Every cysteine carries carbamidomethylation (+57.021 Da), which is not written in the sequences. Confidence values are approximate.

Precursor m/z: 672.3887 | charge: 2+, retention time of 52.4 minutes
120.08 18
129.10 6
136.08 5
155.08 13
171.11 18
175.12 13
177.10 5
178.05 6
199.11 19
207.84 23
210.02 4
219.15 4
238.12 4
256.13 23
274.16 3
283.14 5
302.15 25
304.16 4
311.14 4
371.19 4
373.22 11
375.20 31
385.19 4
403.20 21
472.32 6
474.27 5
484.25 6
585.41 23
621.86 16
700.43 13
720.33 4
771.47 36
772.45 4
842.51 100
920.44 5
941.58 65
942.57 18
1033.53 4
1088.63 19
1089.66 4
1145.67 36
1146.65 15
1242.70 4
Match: TPGFVAADLIALR (0.99)
Modified residues: none
Monoisotopic mass: 1342.7609 Da
Precursor error: +1.5 ppm
Bond coverage: 10 of 12
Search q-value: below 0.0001
Protein: ATPase (RAM_43965, A0A9R0P6T5)
Residues: 430-442
Residues the ladder does not order: I10-L12
Marked peaks: 175.12 (y(1) +R); 472.32 (y(4) +IAL); 585.41 (y(5) +L); 700.43 (y(6) +D); 771.47 (y(7) +A); 842.51 (y(8) +A); 941.58 (y(9) +V); 1088.63 (y(10) +F); 1145.67 (y(11) +G); 1242.70 (y(12) +P); 621.86 (y(12)++); 199.11 (b(2) +TP); 256.13 (b(3) +G); 403.20 (b(4) +F); 238.12 (b(3)-H2O); 385.19 (b(4)-H2O); 484.25 (b(5)-H2O); 171.11 (a(2)); 375.20 (a(4)); 155.08 (int PG); 302.15 (int PGF); 304.16 (int GFV); 371.19 (int AADL); 120.08 (imm F)

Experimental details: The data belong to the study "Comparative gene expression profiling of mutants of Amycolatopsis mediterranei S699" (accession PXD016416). The analysed material came from Amycolatopsis mediterranei S699. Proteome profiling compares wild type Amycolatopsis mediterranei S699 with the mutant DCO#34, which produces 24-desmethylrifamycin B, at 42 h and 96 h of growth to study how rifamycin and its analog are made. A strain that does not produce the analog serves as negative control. Enzyme: trypsin. Spectra from Q Exactive.